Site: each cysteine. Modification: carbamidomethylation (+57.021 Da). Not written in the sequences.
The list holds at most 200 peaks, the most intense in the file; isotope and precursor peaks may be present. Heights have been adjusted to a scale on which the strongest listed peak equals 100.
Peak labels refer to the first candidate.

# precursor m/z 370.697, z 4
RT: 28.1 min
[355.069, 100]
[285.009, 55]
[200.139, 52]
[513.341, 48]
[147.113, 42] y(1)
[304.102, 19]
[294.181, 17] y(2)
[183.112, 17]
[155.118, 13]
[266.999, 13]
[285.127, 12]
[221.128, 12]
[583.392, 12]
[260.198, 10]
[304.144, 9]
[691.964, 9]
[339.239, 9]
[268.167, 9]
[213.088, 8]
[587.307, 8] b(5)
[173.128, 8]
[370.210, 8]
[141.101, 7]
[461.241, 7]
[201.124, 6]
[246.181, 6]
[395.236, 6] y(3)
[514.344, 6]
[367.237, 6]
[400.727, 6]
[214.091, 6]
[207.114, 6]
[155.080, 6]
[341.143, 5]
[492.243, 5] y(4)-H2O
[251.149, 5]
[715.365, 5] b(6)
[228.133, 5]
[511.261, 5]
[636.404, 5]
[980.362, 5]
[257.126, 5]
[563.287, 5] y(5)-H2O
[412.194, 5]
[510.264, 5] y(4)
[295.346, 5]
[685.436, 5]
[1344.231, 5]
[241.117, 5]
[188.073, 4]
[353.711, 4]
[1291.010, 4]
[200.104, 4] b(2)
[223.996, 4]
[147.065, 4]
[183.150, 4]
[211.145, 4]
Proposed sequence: AQHLHQLAADTFK [0.99]
PTMs: none | Molecular formula: C66H102N20O19 | Share of listed intensity explained: 15% | Backbone bonds with an ion: 7 of 12 | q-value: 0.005 | Neutral mass: 1478.759 Da | Order not fixed by the main ion series: A1-Q2, H3-H5, L7-A9

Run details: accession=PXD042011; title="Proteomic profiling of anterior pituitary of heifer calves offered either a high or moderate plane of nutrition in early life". The specimen is from Bos taurus. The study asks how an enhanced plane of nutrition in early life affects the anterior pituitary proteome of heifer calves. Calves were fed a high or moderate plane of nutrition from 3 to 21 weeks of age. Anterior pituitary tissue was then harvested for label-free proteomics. Conditions of this sample: material: anterior pituitary; time: 21 weeks of age. The proteins underwent trypsin digestion. Spectra were recorded on Q Exactive HF using HCD fragmentation.